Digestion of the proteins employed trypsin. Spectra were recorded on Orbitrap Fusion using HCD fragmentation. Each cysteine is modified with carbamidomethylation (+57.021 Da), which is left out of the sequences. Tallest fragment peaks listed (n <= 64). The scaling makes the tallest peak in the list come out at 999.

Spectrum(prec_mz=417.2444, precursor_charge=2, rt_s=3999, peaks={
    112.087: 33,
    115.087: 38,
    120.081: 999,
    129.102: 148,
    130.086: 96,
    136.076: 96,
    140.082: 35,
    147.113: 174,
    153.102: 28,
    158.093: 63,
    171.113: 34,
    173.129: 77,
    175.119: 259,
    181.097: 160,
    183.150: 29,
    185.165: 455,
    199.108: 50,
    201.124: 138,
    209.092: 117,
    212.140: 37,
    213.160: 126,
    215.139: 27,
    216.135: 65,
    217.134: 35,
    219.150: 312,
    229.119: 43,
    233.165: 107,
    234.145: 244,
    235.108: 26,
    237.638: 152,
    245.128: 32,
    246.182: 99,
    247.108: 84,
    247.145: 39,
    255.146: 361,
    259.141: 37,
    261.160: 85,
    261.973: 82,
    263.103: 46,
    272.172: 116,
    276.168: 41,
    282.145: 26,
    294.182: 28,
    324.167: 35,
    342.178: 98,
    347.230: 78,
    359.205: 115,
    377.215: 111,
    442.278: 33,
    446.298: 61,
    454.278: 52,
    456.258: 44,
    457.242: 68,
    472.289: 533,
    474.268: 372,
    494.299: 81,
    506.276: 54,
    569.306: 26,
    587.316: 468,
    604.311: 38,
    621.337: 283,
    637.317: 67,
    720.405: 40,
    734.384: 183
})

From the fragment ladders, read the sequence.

The precursor ion at m/z 417.2444 carries charge 2+, so its neutral mass is 832.474 Da.

y ions: C-terminus first, starting mass water plus a proton (19.018):
y1 175.119: +156.101 = R
y2 276.168: +101.049 = T
y3 377.215: +101.047 = T
y4 474.268: +97.053 = P
y5 621.337: +147.069 = F
y6 720.405: +99.068 = V
Difference between MH+ and the last y ion: 113.08 = L/I

The matching sequence is LVFPTTR, which has a calculated mass of 832.481 Da. The steps do not tell L from I, so the letters chosen there are not shown by the ladders.

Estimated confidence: probable
Assigned peaks: 112.087 is imm(R-NH3) | 120.081 is imm(F) | 158.093 is y1-NH3 | 175.119 is y1 | 185.165 is a2 | 213.160 is b2 | 237.638 is y4++ | 259.141 is y2-NH3 | 276.168 is y2 | 359.205 is y3-H2O | 377.215 is y3 | 456.258 is y4-H2O | 457.242 is y4-NH3 | 474.268 is y4 | 604.311 is y5-NH3 | 621.337 is y5 | 720.405 is y6